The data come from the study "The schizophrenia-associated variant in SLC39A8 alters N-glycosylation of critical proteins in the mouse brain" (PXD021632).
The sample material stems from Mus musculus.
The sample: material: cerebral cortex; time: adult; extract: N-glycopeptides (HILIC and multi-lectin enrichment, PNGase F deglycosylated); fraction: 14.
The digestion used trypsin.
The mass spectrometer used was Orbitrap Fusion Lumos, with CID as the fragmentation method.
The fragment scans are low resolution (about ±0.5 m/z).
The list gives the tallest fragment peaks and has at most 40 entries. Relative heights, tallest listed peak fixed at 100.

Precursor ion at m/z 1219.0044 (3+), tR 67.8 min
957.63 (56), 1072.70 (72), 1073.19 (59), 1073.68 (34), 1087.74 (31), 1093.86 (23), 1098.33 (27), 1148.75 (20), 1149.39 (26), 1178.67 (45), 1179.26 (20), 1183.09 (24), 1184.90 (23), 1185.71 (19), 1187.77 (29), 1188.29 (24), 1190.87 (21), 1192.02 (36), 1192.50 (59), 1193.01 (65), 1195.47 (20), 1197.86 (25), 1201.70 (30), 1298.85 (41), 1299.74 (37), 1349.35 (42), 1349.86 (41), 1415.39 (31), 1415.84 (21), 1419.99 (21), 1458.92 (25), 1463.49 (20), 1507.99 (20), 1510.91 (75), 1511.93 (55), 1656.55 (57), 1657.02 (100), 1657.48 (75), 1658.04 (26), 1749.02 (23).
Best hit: (tmt)-LPAEVSPIN(deam)YSLC(cam)LK(tmt)PDLLDFTFEGK(tmt)
Confidence in the match: 50%
Other possibilities: (tmt)-LPAEVSPINYSLC(cam)LK(tmt)PDLLDFTFEGK(tmt) as its M+1 isotope 25%
Peaks accounted for (first sequence):
957.63 (56) y6+, 1072.70 (72) y7+, 1073.19 (59) b15++, 1073.68 (34) ?, 1087.74 (31) ?, 1093.86 (23) ?, 1098.33 (27) ?, 1148.75 (20) ?, 1149.39 (26) ?, 1178.67 (45) ?, 1179.26 (20) b17++, 1183.09 (24) ?, 1184.90 (23) ?, 1185.71 (19) ?, 1187.77 (29) ?, 1188.29 (24) ?, 1190.87 (21) ?, 1192.02 (36) ?, 1192.50 (59) ?, 1193.01 (65) ?, 1195.47 (20) ?, 1197.86 (25) ?, 1201.70 (30) ?, 1298.85 (41) y9+, 1299.74 (37) y9+ M+1, 1349.35 (42) ?, 1349.86 (41) b20++, 1415.39 (31) y20++, 1415.84 (21) ?, 1419.99 (21) ?, 1458.92 (25) y21++, 1463.49 (20) ?, 1507.99 (20) ?, 1510.91 (75) y11+, 1511.93 (55) y11+ M+1, 1656.55 (57) ?, 1657.02 (100) y25++, 1657.48 (75) ?, 1658.04 (26) ?, 1749.02 (23) ?.